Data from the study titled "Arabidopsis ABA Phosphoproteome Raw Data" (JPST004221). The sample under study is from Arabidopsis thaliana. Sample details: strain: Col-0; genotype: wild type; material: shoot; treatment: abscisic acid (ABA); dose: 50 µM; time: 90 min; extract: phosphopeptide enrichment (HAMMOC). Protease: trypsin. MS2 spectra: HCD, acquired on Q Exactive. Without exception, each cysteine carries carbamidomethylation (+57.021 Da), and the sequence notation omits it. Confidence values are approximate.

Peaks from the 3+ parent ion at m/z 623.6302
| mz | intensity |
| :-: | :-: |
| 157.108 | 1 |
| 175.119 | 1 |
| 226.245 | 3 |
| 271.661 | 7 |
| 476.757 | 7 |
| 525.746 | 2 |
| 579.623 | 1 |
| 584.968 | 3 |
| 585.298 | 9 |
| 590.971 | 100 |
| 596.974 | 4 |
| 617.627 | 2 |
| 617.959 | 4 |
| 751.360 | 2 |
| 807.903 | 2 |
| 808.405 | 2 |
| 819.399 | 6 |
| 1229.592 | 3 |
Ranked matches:
- RLPYSSDVNQS[Phospho]PNRR (prob. 90%)
Monoisotopic mass: 1867.8690 Da
Precursor error: -0.1 ppm
Matched intensity: 87%
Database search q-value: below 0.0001
Precursor neutral mass: 1867.869 Da
Assignments: [(157.11, "y1-H2O"), (175.12, "y1"), (271.66, "y4^2"), (476.76, "y8-H3PO4^2"), (525.75, "y8^2"), (590.97, "parent-H3PO4^3"), (617.63, "parent-H2O^3"), (617.96, "parent-NH3^3"), (751.36, "y13-H3PO4^2"), (807.90, "y14-H3PO4^2"), (808.41, "y14-H3PO4^2 iso1"), (819.40, "b7"), (1229.59, "b11-H3PO4")]